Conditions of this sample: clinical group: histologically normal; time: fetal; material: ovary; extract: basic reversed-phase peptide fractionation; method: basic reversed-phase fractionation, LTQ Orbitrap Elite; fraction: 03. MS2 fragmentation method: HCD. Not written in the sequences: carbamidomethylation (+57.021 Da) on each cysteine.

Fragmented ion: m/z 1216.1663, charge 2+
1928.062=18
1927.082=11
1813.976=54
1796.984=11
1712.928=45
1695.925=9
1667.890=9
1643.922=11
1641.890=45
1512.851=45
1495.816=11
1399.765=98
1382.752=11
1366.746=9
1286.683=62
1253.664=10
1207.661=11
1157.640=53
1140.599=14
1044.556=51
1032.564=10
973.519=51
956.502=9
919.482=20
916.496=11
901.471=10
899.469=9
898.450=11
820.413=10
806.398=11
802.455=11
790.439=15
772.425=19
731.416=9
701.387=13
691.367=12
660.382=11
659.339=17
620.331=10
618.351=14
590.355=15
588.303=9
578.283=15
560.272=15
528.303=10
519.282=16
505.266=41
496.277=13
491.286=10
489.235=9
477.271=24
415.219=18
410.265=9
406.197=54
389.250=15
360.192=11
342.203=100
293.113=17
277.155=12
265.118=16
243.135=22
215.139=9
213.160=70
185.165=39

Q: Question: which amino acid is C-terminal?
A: Residue: lysine (K).

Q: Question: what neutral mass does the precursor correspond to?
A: From (m/z − 1.00728) × 2 we get 2430.318 Da.

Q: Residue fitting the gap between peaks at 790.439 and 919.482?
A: gap=129.043; residue=glutamate (E); residue mass=129.043

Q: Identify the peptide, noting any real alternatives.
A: VLEYLTAEILELAGNAARDNKK - 0.99

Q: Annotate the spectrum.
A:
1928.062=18 b_18
1927.082=11 n/a
1813.976=54 y_17
1796.984=11 n/a
1712.928=45 y_16
1695.925=9 n/a
1667.890=9 n/a
1643.922=11 n/a
1641.890=45 y_15
1512.851=45 y_14
1495.816=11 y_14-NH3
1399.765=98 y_13
1382.752=11 y_13-NH3
1366.746=9 n/a
1286.683=62 y_12
1253.664=10 n/a
1207.661=11 parent-NH3^2+
1157.640=53 y_11
1140.599=14 n/a
1044.556=51 y_10
1032.564=10 b_9
973.519=51 y_9
956.502=9 n/a
919.482=20 b_8
916.496=11 y_8
901.471=10 b_8-H2O
899.469=9 y_8-NH3
898.450=11 n/a
820.413=10 n/a
806.398=11 n/a
802.455=11 y_7
790.439=15 b_7
772.425=19 b_7-H2O
731.416=9 y_6
701.387=13 b_6-H2O
691.367=12 n/a
660.382=11 y_5
659.339=17 n/a
620.331=10 n/a
618.351=14 b_5
590.355=15 a_5
588.303=9 n/a
578.283=15 n/a
560.272=15 n/a
528.303=10 n/a
519.282=16 int. LEYL
505.266=41 b_4
496.277=13 n/a
491.286=10 n/a
489.235=9 n/a
477.271=24 a_4
415.219=18 int. LTAE
410.265=9 n/a
406.197=54 int. LEY
389.250=15 y_3
360.192=11 n/a
342.203=100 b_3
293.113=17 int. EY
277.155=12 int. YL
265.118=16 int. EY-CO
243.135=22 int. LE
215.139=9 int. LT
213.160=70 b_2
185.165=39 a_2